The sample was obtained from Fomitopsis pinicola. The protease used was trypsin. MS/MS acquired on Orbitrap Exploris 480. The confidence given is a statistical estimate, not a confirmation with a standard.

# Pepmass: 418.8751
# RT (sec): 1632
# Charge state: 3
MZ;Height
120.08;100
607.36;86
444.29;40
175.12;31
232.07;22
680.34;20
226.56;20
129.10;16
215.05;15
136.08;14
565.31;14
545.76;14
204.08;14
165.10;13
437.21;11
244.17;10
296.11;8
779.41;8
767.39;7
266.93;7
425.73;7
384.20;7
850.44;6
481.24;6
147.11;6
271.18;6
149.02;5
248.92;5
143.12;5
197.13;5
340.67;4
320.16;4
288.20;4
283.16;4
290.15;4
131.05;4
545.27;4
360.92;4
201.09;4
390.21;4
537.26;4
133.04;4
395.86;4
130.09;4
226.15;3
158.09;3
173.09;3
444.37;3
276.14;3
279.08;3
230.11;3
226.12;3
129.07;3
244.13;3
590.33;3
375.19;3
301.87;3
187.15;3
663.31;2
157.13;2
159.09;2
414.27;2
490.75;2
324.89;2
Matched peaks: immonium F = 120.08 | y(1)-NH3 = 158.09 | y(1) = 175.12 | b(2) = 276.14 | y(4)^2+ = 283.16 | y(2) = 290.15 | y(5)^2+ = 340.67 | y(6)^2+ = 390.21 | y(7)^2+ = 425.73 | y(3) = 437.21 | y(8)-H2O^2+ = 481.24 | y(9)-H2O^2+ = 545.27 | y(9)-NH3^2+ = 545.76 | y(4) = 565.31 | y(5)-NH3 = 663.31 | y(5) = 680.34 | y(6) = 779.41 | y(7) = 850.44
Putative peptide: FQEAVDKFDR
Reliability: confident
Elemental formula: C56H83N15O18; Monoisotopic mass: 1253.6041 Da; Share of listed intensity explained: 39%; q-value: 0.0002; Protein match: Uncharacterized protein (FOMPIDRAFT_50029, S8DPV5); Residues the ladder does not order: F1-Q2